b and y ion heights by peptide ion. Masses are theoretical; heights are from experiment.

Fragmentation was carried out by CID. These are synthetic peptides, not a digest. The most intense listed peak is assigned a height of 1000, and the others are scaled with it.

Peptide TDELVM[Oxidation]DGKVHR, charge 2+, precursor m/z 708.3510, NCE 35
217.08 (35) [b2]
312.18 (185) [y2]
346.12 (161) [b3]
356.20 (8) [y6^2]
411.25 (252) [y3]
429.72 (35) [y7^2]
459.21 (242) [b4]
479.25 (113) [y8^2]
535.79 (335) [y9^2]
539.34 (60) [y4]
558.28 (150) [b5]
596.36 (812) [y5]
600.31 (1000) [y10^2]
621.30 (16) [b11^2]
657.83 (143) [y11^2]
711.39 (52) [y6]
820.34 (149) [b7]
858.43 (551) [y7]
877.36 (30) [b8]
957.49 (349) [y8]
1005.46 (81) [b9]
1070.58 (50) [y9]
1104.52 (143) [b10]
1199.62 (12) [y10]
1241.58 (248) [b11]

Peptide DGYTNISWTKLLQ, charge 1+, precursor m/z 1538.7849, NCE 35
437.17 (2) [b4]
501.34 (35) [y4]
551.21 (7) [b5]
602.39 (86) [y5]
664.29 (63) [b6]
751.33 (32) [b7]
788.47 (78) [y6]
875.50 (136) [y7]
937.41 (75) [b8]
988.58 (24) [y8]
1038.45 (127) [b9]
1102.63 (26) [y9]
1166.55 (73) [b10]
1203.67 (26) [y10]
1279.63 (808) [b11]
1366.74 (20) [y11]
1392.72 (1000) [b12]
1423.76 (376) [y12]

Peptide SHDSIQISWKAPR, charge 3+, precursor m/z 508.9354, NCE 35
172.11 (1) [y3^2]
175.12 (16) [y1]
214.08 (2) [b4^2]
225.10 (246) [b2]
236.16 (10) [y4^2]
272.17 (44) [y2]
329.20 (45) [y5^2]
334.65 (11) [b6^2]
340.13 (49) [b3]
343.21 (161) [y3]
372.71 (79) [y6^2]
391.20 (14) [b7^2]
427.16 (22) [b4]
429.25 (56) [y7^2]
434.71 (29) [b8^2]
471.30 (163) [y4]
493.28 (92) [y8^2]
527.75 (2) [b9^2]
540.24 (30) [b5]
549.82 (80) [y9^2]
591.80 (5) [b10^2]
593.34 (215) [y10^2]
627.32 (16) [b11^2]
650.85 (1000) [y11^2]
657.38 (132) [y5]
668.30 (102) [b6]
675.84 (4) [b12^2]
719.38 (12) [y12^2]
744.42 (181) [y6]
781.38 (47) [b7]
857.50 (56) [y7]
868.42 (35) [b8]
985.56 (19) [y8]
1054.50 (14) [b9]
1098.64 (1) [y9]
1185.67 (1) [y10]

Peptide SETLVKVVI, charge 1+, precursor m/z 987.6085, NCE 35
318.13 (21) [b3]
330.24 (2) [y3]
431.21 (59) [b4]
458.33 (82) [y4]
530.28 (232) [b5]
557.40 (20) [y5]
658.38 (78) [b6]
670.49 (9) [y6]
757.45 (1000) [b7]
771.53 (25) [y7]
856.51 (879) [b8]
900.58 (4) [y8]

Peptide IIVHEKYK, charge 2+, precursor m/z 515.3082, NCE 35
147.11 (11) [y1]
227.18 (318) [b2]
232.15 (3) [b4^2]
284.16 (3) [y4^2]
296.68 (3) [b5^2]
310.18 (112) [y2]
326.24 (53) [b3]
352.69 (84) [y5^2]
402.22 (595) [y6^2]
438.27 (152) [y3]
442.26 (36) [b7^2]
458.77 (289) [y7^2]
463.30 (192) [b4]
567.31 (178) [y4]
592.35 (143) [b5]
704.37 (485) [y5]
720.44 (124) [b6]
803.44 (1000) [y6]
883.50 (130) [b7]
916.53 (34) [y7]